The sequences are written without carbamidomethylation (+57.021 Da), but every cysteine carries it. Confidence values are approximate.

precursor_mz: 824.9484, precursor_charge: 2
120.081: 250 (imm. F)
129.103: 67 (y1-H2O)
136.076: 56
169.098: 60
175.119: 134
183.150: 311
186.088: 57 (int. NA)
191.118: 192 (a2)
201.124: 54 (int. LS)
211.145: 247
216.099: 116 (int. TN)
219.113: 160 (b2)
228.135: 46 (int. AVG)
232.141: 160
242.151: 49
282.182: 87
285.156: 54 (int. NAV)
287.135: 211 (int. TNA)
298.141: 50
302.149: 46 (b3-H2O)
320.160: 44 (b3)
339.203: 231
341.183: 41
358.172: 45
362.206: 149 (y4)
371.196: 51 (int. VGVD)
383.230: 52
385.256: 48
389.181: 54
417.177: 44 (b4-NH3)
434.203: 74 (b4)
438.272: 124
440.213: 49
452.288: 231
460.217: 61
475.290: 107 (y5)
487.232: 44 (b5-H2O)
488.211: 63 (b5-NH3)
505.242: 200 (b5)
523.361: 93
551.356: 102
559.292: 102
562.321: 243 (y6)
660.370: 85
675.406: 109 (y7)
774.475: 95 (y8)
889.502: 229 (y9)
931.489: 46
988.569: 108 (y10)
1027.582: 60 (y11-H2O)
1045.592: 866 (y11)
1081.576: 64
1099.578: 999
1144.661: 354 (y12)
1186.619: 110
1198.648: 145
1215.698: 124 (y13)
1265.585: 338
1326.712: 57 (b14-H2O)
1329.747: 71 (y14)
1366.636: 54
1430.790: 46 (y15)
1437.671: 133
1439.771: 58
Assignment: AFTNAVGVDVLSLGGTK
Conf.: 99%
Molecular formula: C73H121N19O24; Monoisotopic mass: 1647.8832 Da; Precursor mass error: -0.6 ppm; Matched intensity: 50%

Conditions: Organism(s): Streptomyces rimosus subsp. rimosus. Conditions of this sample: material: cells. For digestion, trypsin was used. Acquired on Q Exactive HF. Fragment m/z values are singly charged equivalents where a charge could be assigned, and as recorded otherwise.